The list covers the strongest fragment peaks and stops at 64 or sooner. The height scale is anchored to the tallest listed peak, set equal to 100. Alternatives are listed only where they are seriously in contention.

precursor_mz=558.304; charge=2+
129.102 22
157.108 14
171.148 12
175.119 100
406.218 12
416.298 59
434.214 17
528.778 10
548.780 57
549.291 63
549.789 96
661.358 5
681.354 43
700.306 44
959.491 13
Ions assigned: 175.119 [y1+], 416.298 [y3+], 959.491 [y8+], 700.306 [b6+], 157.108 [y1-H2O+], 549.291 [parent-H2O++], 549.789 [parent-NH3++]
Best candidate: RPEMADKLR, probable, 90%
Modified residues: none
Molecular formula: C46H82N16O14S
Calculated mass: 1114.5917 Da
Matched intensity: 68%
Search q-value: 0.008
Taxon: Pseudomonas putida
Stretches of unproven order: P2-D6, K7-L8

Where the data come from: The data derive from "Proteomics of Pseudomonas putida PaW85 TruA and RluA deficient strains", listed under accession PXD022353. Source organism: Pseudomonas putida KT2440. The sample: strain: PaW85 (KT2440 isogenic); material: whole cells; genotype: truA deletion; medium: M9 glucose + casamino acids; time: mid-log phase. The peptides result from digestion with trypsin. Spectrometer: LTQ Orbitrap XL.